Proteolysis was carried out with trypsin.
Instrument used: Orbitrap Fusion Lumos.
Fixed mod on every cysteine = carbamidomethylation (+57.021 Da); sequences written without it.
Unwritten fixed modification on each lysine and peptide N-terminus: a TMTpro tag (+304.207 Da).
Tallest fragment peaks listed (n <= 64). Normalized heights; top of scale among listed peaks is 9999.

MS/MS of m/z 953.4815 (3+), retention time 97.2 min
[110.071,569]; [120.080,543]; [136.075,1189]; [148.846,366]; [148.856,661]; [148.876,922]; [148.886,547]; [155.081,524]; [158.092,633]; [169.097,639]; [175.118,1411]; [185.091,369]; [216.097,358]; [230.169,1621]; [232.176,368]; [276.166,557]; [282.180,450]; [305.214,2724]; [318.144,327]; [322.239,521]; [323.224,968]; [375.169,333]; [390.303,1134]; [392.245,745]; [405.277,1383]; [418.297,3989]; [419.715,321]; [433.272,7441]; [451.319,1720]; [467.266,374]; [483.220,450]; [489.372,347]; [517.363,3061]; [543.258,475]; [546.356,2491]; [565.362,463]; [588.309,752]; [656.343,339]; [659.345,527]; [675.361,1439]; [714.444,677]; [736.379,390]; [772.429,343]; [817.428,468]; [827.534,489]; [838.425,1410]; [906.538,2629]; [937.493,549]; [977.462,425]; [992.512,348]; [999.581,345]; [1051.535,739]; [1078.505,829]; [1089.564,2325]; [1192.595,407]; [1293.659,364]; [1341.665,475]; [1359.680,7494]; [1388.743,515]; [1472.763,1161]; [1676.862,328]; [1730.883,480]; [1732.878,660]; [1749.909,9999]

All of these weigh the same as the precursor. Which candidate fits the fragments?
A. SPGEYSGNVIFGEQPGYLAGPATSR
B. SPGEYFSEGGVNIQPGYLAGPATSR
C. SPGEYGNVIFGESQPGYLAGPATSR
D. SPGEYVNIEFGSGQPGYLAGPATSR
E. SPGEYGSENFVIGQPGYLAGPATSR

Candidate D, SPGEYVNIEFGSGQPGYLAGPATSR. Matched b and y ions: 9 for A, 9 for B, 9 for C, 12 for D and 10 for E.

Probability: 0.99
Marked peaks:
120.080 Imm-F
136.075 Imm-Y
158.092 y1-17
175.118 y1
305.214 tag ion
392.245 b1
588.309 y6
659.345 y7
675.361 b4
772.429 y8
838.425 b5
937.493 b6
992.512 y10
1051.535 b7
1089.564 y11
1293.659 b9